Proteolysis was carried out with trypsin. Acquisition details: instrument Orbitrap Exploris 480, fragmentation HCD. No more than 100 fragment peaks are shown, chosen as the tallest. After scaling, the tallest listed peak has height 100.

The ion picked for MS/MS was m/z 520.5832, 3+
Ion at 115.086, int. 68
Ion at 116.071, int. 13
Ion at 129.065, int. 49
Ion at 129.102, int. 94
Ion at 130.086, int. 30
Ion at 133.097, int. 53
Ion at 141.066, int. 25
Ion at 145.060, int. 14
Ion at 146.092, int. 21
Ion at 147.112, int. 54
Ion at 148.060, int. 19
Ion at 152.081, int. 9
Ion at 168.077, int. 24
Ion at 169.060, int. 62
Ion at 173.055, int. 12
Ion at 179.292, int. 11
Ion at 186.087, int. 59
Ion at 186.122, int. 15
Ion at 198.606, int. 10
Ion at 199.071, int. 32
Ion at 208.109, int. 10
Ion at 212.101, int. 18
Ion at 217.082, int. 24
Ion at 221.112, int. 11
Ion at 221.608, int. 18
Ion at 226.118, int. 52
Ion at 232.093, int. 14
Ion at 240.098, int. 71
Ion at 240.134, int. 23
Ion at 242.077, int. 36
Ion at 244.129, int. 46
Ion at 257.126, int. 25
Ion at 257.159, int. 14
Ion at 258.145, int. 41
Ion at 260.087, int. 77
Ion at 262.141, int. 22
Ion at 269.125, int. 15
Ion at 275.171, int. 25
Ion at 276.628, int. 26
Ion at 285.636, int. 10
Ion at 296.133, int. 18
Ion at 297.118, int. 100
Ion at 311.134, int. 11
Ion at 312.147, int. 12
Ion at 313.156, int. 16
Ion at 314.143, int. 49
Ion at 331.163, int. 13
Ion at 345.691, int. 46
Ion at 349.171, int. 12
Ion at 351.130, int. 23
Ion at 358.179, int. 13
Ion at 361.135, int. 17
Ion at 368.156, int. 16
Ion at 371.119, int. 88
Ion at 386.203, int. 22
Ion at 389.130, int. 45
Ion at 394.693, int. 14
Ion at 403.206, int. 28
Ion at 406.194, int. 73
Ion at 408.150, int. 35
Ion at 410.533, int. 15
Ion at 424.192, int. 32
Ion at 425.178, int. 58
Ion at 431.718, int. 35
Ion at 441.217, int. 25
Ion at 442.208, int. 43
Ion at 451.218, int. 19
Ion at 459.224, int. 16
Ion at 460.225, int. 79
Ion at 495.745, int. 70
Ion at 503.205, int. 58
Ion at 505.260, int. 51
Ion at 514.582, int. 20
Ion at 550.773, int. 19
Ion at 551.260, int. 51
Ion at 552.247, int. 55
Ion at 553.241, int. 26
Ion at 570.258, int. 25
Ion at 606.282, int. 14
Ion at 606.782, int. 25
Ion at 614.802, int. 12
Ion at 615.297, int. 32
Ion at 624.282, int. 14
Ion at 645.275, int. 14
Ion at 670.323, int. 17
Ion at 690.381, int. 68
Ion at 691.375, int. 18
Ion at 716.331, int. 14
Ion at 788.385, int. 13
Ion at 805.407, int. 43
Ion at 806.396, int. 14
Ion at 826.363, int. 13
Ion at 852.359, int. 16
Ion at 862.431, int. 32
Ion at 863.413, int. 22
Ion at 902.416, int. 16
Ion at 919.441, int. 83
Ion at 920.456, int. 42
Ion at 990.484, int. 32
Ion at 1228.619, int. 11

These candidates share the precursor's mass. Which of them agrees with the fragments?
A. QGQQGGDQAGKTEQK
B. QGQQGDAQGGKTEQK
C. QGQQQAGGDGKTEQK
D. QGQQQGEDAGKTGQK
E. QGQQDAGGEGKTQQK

C

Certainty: very strong, 99%
Peak labels:
147.112: y1
275.171: y2
505.260: y4
690.381: y6
345.691: y6 2+
805.407: y7
403.206: y7 2+
862.431: y8
431.718: y8 2+
919.441: y9
460.225: y9 2+
990.484: y10
495.745: y10 2+
716.331: y14 2+
186.087: b2
314.143: b3
442.208: b4
570.258: b5
129.102: y1-H2O
130.086: y1-NH3
257.159: y2-H2O
258.145: y2-NH3
386.203: y3-H2O
244.129: y4-H2O 2+
788.385: y7-NH3
394.693: y7-NH3 2+
902.416: y9-NH3
451.218: y9-H2O 2+
550.773: y11-H2O 2+
551.260: y11-NH3 2+
614.802: y12-H2O 2+
615.297: y12-NH3 2+
168.077: b2-H2O
169.060: b2-NH3
296.133: b3-H2O
297.118: b3-NH3
424.192: b4-H2O
425.178: b4-NH3
552.247: b5-H2O
553.241: b5-NH3
624.282: b6-NH3
852.359: b9-H2O
514.582: precursor-H2O 3+
129.065: int(AG)
145.060: int(GD-CO)
173.055: int(GD)
186.122: int(GK)
257.126: int(QQ)